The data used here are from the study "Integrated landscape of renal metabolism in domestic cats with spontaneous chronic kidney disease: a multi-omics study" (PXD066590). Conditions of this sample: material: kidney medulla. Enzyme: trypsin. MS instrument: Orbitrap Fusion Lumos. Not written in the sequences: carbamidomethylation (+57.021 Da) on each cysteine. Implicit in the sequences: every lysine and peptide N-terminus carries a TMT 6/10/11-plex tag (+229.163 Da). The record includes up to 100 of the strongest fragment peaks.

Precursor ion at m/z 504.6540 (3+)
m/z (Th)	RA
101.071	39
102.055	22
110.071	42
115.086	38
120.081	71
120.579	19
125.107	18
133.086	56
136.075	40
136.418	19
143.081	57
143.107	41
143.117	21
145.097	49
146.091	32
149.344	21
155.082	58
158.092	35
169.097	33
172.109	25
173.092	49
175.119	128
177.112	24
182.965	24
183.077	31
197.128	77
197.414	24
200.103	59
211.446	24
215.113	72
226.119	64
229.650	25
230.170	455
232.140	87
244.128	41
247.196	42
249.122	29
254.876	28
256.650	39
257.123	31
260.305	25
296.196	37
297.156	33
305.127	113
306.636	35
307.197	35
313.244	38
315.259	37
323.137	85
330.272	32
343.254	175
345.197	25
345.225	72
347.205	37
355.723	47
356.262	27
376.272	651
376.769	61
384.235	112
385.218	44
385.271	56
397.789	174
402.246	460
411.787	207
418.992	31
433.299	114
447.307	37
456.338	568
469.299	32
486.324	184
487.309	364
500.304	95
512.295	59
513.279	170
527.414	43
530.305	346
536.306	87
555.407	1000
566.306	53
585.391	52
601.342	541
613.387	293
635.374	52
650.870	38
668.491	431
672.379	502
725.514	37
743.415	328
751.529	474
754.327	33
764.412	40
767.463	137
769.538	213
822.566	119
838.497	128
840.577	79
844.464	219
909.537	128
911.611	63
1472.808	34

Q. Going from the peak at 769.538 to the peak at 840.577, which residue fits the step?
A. Observed difference: 71.039. Matching residue: alanine (A). Residue mass: 71.037.

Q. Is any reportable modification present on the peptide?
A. No, none.

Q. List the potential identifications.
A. IIVLTAAAQGIGR
Match confidence: confident, 99%

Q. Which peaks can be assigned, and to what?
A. y1 +R (175.119); y2 +G (232.140); y3 +I (345.225); y4 +G (402.246); y5 +Q (530.305); y6 +A (601.342); y7 +A (672.379); y8 +A (743.415); y9 +T (844.464); b1 +I (343.254); b2 +I (456.338); b3 +V (555.407); b4 +L (668.491); b5 +T (769.538); b6 +A (840.577); b7 +A (911.611); y1-NH3 (158.092); y2-NH3 (215.113); y4-H2O (384.235); y4-NH3 (385.218); y5-NH3 (513.279); b5-H2O (751.529); b6-H2O (822.566); a1 (315.259); a3 (527.414); AA-CO internal (115.086); AA internal (143.081); TA-CO internal (145.097); TA-H2O internal (155.082); AQ-CO internal (172.109); TA internal (173.092); AQ internal (200.103); TAA-H2O internal (226.119); TAA internal (244.128); AQG internal (257.123); imm Q (101.071); intact tag (230.170)

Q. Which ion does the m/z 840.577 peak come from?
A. m/z 840.577 is due to b6, that is, the first 6 residues (IIVLTA), charge 1+.

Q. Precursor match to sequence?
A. Since the calculated m/z is 504.6539, the error works out to +0.2 ppm.